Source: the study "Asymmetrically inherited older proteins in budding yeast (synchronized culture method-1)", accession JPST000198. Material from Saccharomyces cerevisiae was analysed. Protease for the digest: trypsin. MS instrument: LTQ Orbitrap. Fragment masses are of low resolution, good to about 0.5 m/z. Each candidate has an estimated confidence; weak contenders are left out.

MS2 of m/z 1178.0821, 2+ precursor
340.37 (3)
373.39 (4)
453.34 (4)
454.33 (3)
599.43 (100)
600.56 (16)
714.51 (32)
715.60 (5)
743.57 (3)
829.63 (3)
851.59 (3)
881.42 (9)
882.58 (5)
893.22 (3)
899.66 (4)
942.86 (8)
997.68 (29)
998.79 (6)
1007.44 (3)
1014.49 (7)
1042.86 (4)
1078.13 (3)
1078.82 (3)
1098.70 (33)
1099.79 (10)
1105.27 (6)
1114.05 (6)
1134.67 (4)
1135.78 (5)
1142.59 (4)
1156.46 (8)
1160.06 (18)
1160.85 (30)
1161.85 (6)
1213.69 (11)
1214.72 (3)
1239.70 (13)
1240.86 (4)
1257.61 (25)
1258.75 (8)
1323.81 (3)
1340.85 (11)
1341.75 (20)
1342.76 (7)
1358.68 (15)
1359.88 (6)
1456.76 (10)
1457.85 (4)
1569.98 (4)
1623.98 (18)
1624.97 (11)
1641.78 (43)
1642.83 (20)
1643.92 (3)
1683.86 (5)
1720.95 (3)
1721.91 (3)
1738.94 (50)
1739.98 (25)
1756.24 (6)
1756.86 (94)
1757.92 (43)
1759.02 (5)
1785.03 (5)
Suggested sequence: EAAAEVTNLDKDTPADDPELLK
Certainty: almost certain, 99%
PTMs: none
Elemental formula: C100H163N25O40
Calculated mass: 2354.1489 Da
Explained intensity: 80%
Source protein: DNA-directed RNA polymerase I subunit RPA190 (RPA190, P10964)
Residues: 856-877
Taxon: Saccharomyces cerevisiae
Order not fixed by the main ion series: E1-A2, A3-E5, P14-A15, P18-E19, L20-K22
Assignments: y3 at 373.39; y5 at 599.43; y5 M+1 at 600.56; y6 at 714.51; y6 M+1 at 715.60; y7 at 829.63; b9-H2O at 881.42; y16(2+) at 893.22; b9 at 899.66; y17(2+) at 942.86; y9 at 997.68; y9 M+1 at 998.79; b10 at 1014.49; y20(2+) at 1078.13; y10 at 1098.70; y10 M+1 at 1099.79; b11 at 1142.59; y11 at 1213.69; y11 M+1 at 1214.72; b12-H2O at 1239.70; b12-H2O M+1 at 1240.86; b12 at 1257.61; b12 M+1 at 1258.75; y12-H2O at 1323.81; y12 at 1341.75; y12 M+1 at 1342.76; b13 at 1358.68; b13 M+1 at 1359.88; y13 at 1456.76; y13 M+1 at 1457.85; y14 at 1569.98; b16 at 1641.78; b16 M+1 at 1642.83; y15 at 1683.86; b17-H2O at 1738.94; b17-H2O M+1 at 1739.98; b17 at 1756.86; b17 M+1 at 1757.92; y16 at 1785.03